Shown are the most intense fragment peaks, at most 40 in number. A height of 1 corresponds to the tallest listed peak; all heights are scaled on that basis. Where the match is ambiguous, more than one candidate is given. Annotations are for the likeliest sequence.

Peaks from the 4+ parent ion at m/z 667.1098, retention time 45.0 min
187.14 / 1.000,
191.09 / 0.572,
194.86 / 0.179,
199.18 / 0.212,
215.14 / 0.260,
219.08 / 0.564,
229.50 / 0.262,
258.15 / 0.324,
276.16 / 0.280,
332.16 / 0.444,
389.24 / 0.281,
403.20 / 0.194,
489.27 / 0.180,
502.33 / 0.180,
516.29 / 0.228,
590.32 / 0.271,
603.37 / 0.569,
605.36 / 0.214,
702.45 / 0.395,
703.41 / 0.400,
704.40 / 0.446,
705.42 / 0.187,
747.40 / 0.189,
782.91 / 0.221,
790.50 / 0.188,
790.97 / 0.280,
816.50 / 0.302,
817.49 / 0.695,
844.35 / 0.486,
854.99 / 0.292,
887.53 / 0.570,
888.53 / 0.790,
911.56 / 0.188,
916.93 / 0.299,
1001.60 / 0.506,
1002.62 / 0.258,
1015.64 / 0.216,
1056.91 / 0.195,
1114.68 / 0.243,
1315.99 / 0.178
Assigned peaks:
258.15 y2-H2O
276.16 y2
389.24 y3
502.33 y4
603.37 y5
702.45 y6
844.35 b7
854.99 y15²⁺
1015.64 y9
Proposed sequence: NDNKNEELENISHLVTIVTILEK - strong, 90%
Mods: none
Elemental formula: C115H193N31O41
Calculated monoisotopic mass: 2664.3970 Da
Stretches of unproven order: N1-E7, E9-L14, V15-I17, E22-K23
Likely co-fragmented peptide: SMLLAILTAAAEK (2+, m/z 666.39): b2 219.08, b3 332.16, b5 516.29, y6 590.32, y9 887.53

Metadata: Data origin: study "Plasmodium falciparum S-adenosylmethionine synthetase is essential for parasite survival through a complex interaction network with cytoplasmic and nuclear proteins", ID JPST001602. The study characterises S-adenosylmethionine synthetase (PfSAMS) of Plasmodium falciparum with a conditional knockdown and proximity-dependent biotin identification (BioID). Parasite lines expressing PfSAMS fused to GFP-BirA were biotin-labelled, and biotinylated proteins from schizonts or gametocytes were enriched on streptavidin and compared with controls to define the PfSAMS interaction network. The sample: organism: Plasmodium falciparum; strain: NF54; extract: streptavidin pull-down of biotinylated proteins; method: nanoLC-MS/MS Orbitrap Exploris 480 DDA positive mode. Protease for the digest: trypsin. The fragmentation method was HCD.